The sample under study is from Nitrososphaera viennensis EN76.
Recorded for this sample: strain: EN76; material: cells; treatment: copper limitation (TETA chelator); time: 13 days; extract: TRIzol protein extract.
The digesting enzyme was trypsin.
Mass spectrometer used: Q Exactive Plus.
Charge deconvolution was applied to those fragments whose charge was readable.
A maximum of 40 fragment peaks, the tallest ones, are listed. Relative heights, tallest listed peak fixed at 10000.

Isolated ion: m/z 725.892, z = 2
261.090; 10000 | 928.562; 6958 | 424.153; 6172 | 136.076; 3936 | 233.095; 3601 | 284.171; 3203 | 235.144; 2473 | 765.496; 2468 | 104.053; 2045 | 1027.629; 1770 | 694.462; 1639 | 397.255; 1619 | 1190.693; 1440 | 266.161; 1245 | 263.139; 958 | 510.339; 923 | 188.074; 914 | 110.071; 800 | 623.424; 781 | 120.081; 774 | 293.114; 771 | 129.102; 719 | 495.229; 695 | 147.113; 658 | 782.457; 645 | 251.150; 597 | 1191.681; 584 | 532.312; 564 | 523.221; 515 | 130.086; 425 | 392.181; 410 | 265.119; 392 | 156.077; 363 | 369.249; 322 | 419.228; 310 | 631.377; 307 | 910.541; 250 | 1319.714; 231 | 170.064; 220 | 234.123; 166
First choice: MEYVYAALLLHK
Match confidence: confident, 99%
Mods: none; Intensity explained: 92%; Cleavages seen: 10 of 11; Protein's organism: Nitrososphaera viennensis; Observed mass: 1449.769 Da; Order not shown by the fragments: M1-E2
Fragment assignments: {"147.113": "y1", "284.171": "y2", "397.255": "y3", "510.339": "y4", "623.424": "y5", "694.462": "y6", "765.496": "y7", "928.562": "y8", "1027.629": "y9", "1190.693": "y10", "261.090": "b2", "424.153": "b3", "523.221": "b4", "129.102": "y1-H2O", "130.086": "y1-NH3", "266.161": "y2-H2O", "233.095": "a2", "495.229": "a4", "235.144": "internal YV-CO", "251.150": "internal LH", "263.139": "internal YV", "265.119": "internal EY-CO", "293.114": "internal EY", "369.249": "internal AALL", "392.181": "internal EYV", "419.228": "internal YAAL", "104.053": "Imm-M", "110.071": "Imm-H", "136.076": "Imm-Y"}